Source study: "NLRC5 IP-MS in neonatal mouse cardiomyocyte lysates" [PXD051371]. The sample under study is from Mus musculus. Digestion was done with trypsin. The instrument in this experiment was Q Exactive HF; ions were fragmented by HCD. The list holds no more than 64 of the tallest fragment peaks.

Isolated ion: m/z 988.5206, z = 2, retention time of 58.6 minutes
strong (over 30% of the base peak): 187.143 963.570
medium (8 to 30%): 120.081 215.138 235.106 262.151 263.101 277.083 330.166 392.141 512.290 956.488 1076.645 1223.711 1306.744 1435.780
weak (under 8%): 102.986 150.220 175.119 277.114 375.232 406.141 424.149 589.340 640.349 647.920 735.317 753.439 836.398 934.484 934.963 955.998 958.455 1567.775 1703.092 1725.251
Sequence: TLDFEM[Oxidation]FLPILQHISR - 99%
Mods: oxidation on M6
Formula: C91H142N22O25S
Calculated mass: 1975.0237 Da
Matched intensity: 76%
Backbone bonds with an ion: 11 of 15
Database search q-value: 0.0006
Protein: Myosin light chain 4 (Myl4, P09541)
Protein positions: 106-121
Species: Mus musculus
What each peak is:
ion	m/z
F immonium	120.08
y1	175.12
a2	187.14
b2	215.14
internal-DF-CO	235.11
y2	262.15
internal-DF	263.10
internal-EM[Oxidation]	277.08
b3	330.17
y3	375.23
internal-DFE	392.14
internal-FEM[Oxidation]-H2O	406.14
internal-FEM[Oxidation]	424.15
y4	512.29
internal-PILQH	589.34
y5	640.35
y6	753.44
y8	963.57
y9	1076.65
y10	1223.71